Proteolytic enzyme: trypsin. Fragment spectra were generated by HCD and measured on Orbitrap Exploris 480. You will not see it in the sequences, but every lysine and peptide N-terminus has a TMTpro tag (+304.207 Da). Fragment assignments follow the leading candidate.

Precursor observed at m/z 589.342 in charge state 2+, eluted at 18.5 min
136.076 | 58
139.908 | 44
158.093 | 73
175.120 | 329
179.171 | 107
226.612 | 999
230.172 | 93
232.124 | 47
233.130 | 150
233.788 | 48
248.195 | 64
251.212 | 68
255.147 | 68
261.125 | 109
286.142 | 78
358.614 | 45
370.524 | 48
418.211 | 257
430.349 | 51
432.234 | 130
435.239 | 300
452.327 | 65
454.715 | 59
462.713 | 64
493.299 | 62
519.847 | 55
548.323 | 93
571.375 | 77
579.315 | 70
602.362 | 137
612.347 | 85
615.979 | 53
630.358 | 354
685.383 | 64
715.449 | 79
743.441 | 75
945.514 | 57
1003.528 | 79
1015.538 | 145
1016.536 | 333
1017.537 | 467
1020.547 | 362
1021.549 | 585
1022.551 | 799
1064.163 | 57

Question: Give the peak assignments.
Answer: 630.358 [b3]; 175.120 [y1]; 435.239 [y3]; 418.211 [y3-NH3]; 602.362 [a3]; 548.323 [y4]; 612.347 [b3-H2O]; 715.449 [a4]; 743.441 [b4]; 158.093 [y1-NH3]; 685.383 [y5]; 493.299 [b2]; 136.076 [Y immonium]

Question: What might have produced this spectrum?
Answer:
- STHIPYR | 95%

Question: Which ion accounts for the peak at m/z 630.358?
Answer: The m/z 630.358 peak is b3, meaning the first 3 residues (STH), charge 1+.

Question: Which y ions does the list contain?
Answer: y1, y3, y4 and y5.

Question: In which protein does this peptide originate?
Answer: Kinesin-like protein KIF3B (Kif3b, Q61771), residues 287 to 293; it is shared, with other genes numbering 1.

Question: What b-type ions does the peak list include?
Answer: b2, b3 and b4.